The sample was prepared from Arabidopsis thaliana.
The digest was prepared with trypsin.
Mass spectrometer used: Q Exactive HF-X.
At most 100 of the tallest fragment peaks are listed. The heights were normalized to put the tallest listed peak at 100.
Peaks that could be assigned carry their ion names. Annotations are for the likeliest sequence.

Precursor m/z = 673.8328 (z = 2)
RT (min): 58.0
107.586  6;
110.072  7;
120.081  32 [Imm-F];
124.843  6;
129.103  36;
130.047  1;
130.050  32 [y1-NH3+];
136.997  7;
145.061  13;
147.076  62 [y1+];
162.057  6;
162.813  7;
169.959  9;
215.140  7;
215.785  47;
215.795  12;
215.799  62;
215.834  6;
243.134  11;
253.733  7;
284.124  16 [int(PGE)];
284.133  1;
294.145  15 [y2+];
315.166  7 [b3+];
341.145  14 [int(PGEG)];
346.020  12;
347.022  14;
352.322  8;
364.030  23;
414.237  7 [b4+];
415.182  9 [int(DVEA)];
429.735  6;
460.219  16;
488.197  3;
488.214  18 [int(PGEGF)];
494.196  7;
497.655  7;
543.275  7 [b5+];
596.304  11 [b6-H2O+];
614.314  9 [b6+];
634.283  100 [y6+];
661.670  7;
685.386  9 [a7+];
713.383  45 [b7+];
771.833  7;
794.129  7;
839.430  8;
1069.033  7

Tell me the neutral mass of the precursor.
Using (m/z − 1.00728) × 2, the mass is 1345.651 Da.

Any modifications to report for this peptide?
No modification to report.

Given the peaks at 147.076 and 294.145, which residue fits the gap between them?
A difference of 147.069 is observed; it matches phenylalanine (F), residue mass 147.068.

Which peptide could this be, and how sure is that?
  AKDVEAVPGEGFQ (secure)

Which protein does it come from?
Aquaporin PIP2-1 (PIP2-1, P43286), residues 2 to 14; number of other genes with the same peptide: 1.